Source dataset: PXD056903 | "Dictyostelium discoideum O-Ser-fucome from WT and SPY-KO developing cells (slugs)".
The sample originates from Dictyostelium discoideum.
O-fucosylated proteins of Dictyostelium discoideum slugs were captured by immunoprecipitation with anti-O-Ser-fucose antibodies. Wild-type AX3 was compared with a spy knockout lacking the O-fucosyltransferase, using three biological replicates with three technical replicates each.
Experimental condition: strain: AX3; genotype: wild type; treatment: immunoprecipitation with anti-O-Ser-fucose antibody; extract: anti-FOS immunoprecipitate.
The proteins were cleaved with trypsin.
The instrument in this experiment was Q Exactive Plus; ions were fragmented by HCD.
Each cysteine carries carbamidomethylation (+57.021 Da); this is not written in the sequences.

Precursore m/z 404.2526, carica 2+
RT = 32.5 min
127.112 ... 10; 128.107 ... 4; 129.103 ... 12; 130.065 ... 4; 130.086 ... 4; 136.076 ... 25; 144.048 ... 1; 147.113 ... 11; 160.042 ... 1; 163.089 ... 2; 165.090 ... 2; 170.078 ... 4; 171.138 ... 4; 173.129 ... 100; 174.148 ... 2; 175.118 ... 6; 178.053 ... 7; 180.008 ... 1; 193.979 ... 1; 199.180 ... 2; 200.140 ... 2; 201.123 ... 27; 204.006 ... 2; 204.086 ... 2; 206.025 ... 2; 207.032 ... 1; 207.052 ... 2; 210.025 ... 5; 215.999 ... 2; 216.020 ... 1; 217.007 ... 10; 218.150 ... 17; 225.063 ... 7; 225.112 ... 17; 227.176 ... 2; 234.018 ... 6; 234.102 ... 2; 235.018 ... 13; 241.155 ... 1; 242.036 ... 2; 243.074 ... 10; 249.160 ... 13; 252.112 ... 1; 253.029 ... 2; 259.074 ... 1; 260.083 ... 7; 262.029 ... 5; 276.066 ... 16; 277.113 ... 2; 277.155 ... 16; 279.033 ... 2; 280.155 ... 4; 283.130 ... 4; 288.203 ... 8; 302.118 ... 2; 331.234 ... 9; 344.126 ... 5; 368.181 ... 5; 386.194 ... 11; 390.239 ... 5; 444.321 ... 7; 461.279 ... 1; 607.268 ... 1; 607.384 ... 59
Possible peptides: {"SLYLLAK": "95%"}
PTMs: none
Explained intensity: 60%
Bond coverage: 5 of 6
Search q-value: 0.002
Protein match: Large ribosomal subunit protein uL29m (DDB_G0283823, Q54QH6)
Protein's organism: Dictyostelium discoideum
Order not fixed by the main ion series: S1-L2
Peak assignments: 129.103 is y1-H2O; 130.086 is y1-NH3; 136.076 is imm Y; 147.113 is y1; 173.129 is a2; 199.180 is int(LL-CO); 200.140 is y2-H2O; 201.123 is b2; 218.150 is y2; 227.176 is int(LL); 249.160 is int(LY-CO); 277.155 is int(LY); 331.234 is y3; 390.239 is int(LYL); 444.321 is y4; 461.279 is int(YLLA); 607.384 is y5